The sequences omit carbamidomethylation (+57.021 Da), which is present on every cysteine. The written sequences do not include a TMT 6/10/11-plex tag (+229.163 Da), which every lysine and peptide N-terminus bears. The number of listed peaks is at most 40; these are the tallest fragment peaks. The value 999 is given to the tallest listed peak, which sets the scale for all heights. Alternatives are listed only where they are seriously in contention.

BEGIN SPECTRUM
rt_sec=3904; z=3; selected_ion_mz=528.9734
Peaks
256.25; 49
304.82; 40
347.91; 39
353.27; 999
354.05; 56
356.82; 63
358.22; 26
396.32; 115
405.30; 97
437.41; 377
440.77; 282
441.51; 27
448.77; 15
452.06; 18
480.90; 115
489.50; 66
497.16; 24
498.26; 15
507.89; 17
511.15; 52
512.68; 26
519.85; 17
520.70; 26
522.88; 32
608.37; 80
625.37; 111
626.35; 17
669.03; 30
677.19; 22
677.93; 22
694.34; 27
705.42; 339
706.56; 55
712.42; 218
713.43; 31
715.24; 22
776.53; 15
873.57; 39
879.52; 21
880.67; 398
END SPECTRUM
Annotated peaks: y5^2 (256.25), y6^2 (304.82), y7^2 (353.27), b1 (358.22), y4-18 (396.32), b6^2 (405.30), y9^2 (437.41), b7^2 (440.77), y10^2 (480.90), b8^2 (489.50), b4 (625.37), b4 13C (626.35), b5-18 (694.34), y7 (705.42), y7 13C (706.56), b5 (712.42), b5 13C (713.43), y8 (776.53), y9 (873.57), b7 (880.67)
Matches:
  QPAVSPAPPPAPAR, probability 0.99
Modifications: only the fixed ones | Chemical formula: C69[13C]4H118N19[15N]O19 | Monoisotopic mass: 1583.8987 Da | Precursor error: -0.2 ppm | Explained intensity: 85% | Bond coverage: 7 of 13 | Protein: WW domain-containing protein (PAPYR_5035, A0ABQ8UL73) | Position in protein: 364-377 | Measured neutral mass: 1583.898 Da | Stretches of unproven order: P2-V4, P10-R14

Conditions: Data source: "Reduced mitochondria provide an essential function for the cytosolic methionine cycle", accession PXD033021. Sample from Paratrimastix pyriformis. Conditions of this sample: material: cells; tmt channels: differential centrifugation subcellular fractions (LOPIT). The proteins had been digested by trypsin. Fragmentation was carried out by CID, with Orbitrap Fusion as the instrument. Fragment masses are of low resolution, good to about 0.5 m/z.